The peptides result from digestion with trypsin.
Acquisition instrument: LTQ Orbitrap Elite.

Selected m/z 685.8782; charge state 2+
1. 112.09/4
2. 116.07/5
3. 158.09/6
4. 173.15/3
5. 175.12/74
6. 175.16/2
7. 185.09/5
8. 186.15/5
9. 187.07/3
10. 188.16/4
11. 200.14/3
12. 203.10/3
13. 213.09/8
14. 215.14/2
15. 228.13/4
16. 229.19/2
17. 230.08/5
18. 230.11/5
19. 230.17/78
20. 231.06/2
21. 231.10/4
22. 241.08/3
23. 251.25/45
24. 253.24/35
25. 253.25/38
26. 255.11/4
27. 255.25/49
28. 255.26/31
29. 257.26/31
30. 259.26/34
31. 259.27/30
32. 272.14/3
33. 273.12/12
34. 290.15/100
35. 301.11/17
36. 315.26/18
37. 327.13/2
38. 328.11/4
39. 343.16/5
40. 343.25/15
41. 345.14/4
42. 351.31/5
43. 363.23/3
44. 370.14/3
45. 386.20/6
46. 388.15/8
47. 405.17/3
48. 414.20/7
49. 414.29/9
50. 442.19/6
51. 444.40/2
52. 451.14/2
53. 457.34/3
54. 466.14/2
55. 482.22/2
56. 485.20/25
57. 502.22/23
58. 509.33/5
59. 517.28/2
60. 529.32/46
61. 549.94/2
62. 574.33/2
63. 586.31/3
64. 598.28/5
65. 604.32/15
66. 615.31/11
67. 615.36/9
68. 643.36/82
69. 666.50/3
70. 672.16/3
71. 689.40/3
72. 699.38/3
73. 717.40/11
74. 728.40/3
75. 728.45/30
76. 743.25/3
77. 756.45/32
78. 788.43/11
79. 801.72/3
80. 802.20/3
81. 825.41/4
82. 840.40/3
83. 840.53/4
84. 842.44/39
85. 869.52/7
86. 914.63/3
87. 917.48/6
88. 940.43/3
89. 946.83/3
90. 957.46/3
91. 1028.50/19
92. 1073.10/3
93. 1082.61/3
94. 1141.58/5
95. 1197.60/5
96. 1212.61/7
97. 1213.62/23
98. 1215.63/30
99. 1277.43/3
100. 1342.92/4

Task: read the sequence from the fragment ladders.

Precursor (2+) at m/z 685.8782: neutral mass 1369.742 Da.

y ions, from the C-terminus, starting at water plus a proton (19.018):
y1 175.12: +156.10 = R
y2 290.15: +115.03 = D
y3 405.17: +115.02 = D
y4 502.22: +97.05 = P
y5 615.31: +113.09 = L/I
y6 728.40: +113.09 = L/I
y7 842.44: +114.04 = N
y8 957.46: +115.02 = D
y9 1028.50: +71.04 = A
Step from the final y ion to the whole peptide (MH+): 342.25 = L/I with the terminal +229.16

Reading the b ions from the N-terminus, with a proton (1.007) as the start:
b1 343.25: +342.24 = L/I with the terminal +229.16
b2 414.29: +71.04 = A
b3 529.32: +115.03 = D
b4 643.36: +114.04 = N
b5 756.45: +113.09 = L/I
b6 869.52: +113.07 = L/I

Match: (tmt)-LADNILPDDR, calculated mass 1369.740 Da. The mass differences alone cannot distinguish L from I.

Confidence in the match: confident, 99%
Fragment annotation: y1 175.12, y2 290.15, y3 405.17, y4 502.22, y5 615.31, y6 728.40, y7 842.44, y8 957.46, y9 1028.50, b1 343.25, b2 414.29, b3 529.32, b4 643.36, b5 756.45, b6 869.52, y1-NH3 158.09, y2-H2O 272.14, y2-NH3 273.12, y3-NH3 388.15, y4-NH3 485.20, y5-NH3 598.28, y7-NH3 825.41, y8-NH3 940.43, a1 315.26, a4 615.36, a5 728.45, internal PD-CO 185.09, internal AD 187.07, internal NI-CO 200.14, internal PD 213.09, internal NI 228.13, internal DN 230.08, internal DD 231.06, internal ADN 301.11, internal PDD 328.11, internal DNI 343.16, internal ADNI 414.20, imm R-NH3 112.09, cleaved tag 230.17